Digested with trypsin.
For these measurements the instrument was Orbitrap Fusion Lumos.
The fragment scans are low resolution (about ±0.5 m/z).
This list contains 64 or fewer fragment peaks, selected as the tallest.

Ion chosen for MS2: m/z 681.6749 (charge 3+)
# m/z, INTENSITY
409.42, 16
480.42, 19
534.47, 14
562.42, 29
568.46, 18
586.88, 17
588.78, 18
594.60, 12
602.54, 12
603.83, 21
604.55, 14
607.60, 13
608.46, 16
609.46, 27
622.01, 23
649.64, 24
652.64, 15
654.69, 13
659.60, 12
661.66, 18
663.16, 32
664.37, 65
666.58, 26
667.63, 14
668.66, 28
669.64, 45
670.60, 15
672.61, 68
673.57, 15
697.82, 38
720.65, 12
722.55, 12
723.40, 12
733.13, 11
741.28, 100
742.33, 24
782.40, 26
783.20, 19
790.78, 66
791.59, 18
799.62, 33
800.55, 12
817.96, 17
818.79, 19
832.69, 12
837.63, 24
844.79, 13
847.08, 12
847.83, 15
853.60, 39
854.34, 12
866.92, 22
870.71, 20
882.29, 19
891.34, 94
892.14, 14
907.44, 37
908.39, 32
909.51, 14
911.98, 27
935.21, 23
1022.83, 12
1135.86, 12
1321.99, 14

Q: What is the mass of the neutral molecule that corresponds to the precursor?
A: Using (m/z − 1.00728) × 3, the mass is 2042.003 Da.

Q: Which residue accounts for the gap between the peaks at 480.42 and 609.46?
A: Gap: 129.04 | Match: glutamate (E) | Residue mass: 129.04

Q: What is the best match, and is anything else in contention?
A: YVPETLM[+15.9949]TALADLEAAYR
Estimated confidence: near certain, 99%
Other possibilities: none

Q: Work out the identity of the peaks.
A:
y_3 409.42
y_4 480.42
b_10++ 568.46
b_11++ 603.83
y_5 609.46
b_12-H2O++ 652.64
b_12++ 661.66
y_6 722.55
b_15++ 817.96
y_7 837.63
b_16++ 853.60
y_16++ 891.34
b_17++ 935.21
b_10 1135.86

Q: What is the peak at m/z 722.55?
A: m/z 722.55 represents y_6, namely the last 6 residues (LEAAYR), charge 1+.

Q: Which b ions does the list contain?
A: b10, b11, b12, b15, b16 and b17.

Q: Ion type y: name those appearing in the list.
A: y3, y4, y5, y6, y7 and y16.

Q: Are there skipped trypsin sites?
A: No missed sites.